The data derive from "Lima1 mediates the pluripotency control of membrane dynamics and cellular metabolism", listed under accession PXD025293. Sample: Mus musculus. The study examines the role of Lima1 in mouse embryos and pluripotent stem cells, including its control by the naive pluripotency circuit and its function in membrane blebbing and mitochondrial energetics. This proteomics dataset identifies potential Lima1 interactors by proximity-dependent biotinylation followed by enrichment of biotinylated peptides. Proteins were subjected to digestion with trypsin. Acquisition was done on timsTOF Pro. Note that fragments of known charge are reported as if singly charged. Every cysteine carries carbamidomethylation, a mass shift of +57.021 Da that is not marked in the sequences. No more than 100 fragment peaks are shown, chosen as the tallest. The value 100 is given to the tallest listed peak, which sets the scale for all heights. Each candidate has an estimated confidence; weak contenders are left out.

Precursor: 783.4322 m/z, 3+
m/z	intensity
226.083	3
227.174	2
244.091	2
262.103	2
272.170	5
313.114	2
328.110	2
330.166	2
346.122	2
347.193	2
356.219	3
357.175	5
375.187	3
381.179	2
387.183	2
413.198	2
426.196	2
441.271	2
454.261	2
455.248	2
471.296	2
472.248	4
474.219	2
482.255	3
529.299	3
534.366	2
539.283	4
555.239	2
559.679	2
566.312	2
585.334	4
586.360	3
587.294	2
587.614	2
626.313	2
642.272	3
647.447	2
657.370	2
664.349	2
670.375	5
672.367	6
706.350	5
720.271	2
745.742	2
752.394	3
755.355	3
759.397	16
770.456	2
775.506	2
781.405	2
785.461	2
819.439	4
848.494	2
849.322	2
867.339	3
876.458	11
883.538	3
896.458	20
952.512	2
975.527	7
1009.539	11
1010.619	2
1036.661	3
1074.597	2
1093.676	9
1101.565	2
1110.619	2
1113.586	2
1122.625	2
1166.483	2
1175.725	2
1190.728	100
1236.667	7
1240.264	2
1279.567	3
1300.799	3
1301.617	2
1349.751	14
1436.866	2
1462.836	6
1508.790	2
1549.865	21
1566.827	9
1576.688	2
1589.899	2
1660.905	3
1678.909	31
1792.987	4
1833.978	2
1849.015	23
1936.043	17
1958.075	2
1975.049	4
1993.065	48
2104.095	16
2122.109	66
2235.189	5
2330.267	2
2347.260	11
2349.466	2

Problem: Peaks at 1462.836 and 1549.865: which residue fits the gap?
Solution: The residue matching the gap of 87.029 is serine (S), residue mass 87.032.

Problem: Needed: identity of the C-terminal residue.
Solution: R, that is, arginine.

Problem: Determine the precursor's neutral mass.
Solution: From (m/z − 1.00728) × 3 we get 2347.275 Da.

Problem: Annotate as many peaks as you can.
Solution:
m/z 272.17: y2
m/z 472.25: y4
m/z 585.33: y5
m/z 672.37: y6
m/z 759.40: y7
m/z 896.46: y8
m/z 1009.54: y9
m/z 1122.63: y10
m/z 1236.67: y11
m/z 1349.75: y12
m/z 1462.84: y13
m/z 1549.87: y14
m/z 1678.91: y15
m/z 1849.02: y17
m/z 1936.04: y18
m/z 1993.07: y19
m/z 2122.11: y20
m/z 2235.19: y21
m/z 227.17: b2
m/z 356.22: b3
m/z 670.38: b7
m/z 1589.90: b15
m/z 1660.91: y15-H2O
m/z 1975.05: y19-H2O
m/z 2104.10: y20-H2O
m/z 482.26: b5-H2O
m/z 539.28: b6-H2O
m/z 781.41: b8-H2O
m/z 330.17: internal LES

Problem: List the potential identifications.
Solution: LLEGSGLESIINIIHSSLAEPR
Chance of being right: 99%

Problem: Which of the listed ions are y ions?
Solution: y2, y4, y5, y6, y7, y8, y9, y10, y11, y12, y13, y14, y15, y17, y18, y19, y20 and y21.

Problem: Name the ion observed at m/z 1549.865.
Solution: That peak, m/z 1549.865, is y14: the last 14 residues (SIINIIHSSLAEPR), charge 1+.

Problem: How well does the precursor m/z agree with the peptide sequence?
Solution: Expected m/z 783.4322; deviation 0.0 ppm.